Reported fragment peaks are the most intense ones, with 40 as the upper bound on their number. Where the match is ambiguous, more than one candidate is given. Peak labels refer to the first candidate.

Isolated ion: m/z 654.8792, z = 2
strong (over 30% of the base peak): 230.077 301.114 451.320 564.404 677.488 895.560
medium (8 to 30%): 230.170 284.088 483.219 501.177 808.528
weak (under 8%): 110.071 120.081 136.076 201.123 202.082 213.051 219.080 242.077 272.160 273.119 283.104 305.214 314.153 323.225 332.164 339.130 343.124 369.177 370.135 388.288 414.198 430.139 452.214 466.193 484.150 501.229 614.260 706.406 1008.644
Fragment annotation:
ion	m/z
y1	451.320
y2	564.404
y3	677.488
y4	808.528
y5	895.560
y6	1008.644
b2	230.077
b3	301.114
b4	414.198
b5	501.229
b2-NH3	213.051
b3-H2O	283.104
b3-NH3	284.088
b5-H2O	483.219
b6-H2O	614.260
a2	202.082
a3	273.119
internal LS	201.123
internal SM	219.080
internal ALS	272.160
internal LSM-H2O	314.153
internal LSM	332.164
intact tag	305.214
Putative peptide: NDALSMIIK(tmtpro)
How sure: 70%
Alternative assignments: NDAISMIIK(tmtpro) (prob. 30%)
Mass alone cannot separate the I and L versions.
Measured neutral mass: 1307.744 Da

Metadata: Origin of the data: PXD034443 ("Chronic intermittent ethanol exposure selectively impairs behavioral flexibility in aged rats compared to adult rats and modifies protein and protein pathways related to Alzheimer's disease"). Sample source (organism): Rattus norvegicus. Sample details: material: hippocampus; time: young adult (8 weeks old at start); tmt mix: ethanol gavage and water gavage rats; fraction: 1. Protease for the digest: trypsin. MS used: Q Exactive HF.